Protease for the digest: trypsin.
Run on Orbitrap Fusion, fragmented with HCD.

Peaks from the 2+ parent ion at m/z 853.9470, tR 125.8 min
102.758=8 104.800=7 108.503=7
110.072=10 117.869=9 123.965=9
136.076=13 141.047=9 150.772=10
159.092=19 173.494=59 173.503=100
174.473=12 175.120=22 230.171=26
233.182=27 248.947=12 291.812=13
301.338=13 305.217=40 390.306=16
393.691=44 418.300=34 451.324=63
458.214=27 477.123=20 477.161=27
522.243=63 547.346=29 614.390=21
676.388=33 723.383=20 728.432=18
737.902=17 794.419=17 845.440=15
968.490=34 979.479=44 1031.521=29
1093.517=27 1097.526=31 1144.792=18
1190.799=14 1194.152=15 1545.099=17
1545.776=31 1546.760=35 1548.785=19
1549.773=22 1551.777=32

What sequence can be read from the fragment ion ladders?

The precursor is at m/z 853.9470, its charge is 2+, and its neutral mass is 1705.879 Da.

Reading the y ions from the C-terminus, with water plus a proton (19.018) as the start:
y1 451.324: +432.306 = K(+304.21)
y2 614.390: +163.066 = Y
y3 728.432: +114.042 = N
y? 1031.521: +303.089 = an unresolved gap
Interval from the last y ion to the full peptide (MH+): 675.37 = an unresolved gap

From a start of one proton (1.007), the b ions read from the N-terminal end:
b1 418.300: +417.293 = L/I with the terminal +304.21
b2 547.346: +129.046 = E
b3 676.388: +129.042 = E
b? 979.479: +303.091 = an unresolved gap
b? 1093.517: +114.038 = N
Remainder from the last b ion to MH+ minus water: 595.36 = tentatively K(+304.21) + Y, order unknown

Partial sequence: [TMTpro]-LEE<gap 303.091>NYK[TMTpro]. L = Leu or Ile.

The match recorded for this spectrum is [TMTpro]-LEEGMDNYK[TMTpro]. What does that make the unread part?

The gap of 303.091 is GMD, calculated 303.089.
Calculated mass 1705.884 Da; observed 1705.879 Da.

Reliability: 99%
Assignments:
- y1, 451.324
- y2, 614.390
- y3, 728.432
- y6, 1031.521
- b1, 418.300
- b2, 547.346
- b3, 676.388
- b6, 979.479
- b7, 1093.517
- a1, 390.306
- precursor-NH3^2, 845.440
- imm. Y, 136.076
- whole tag, 305.217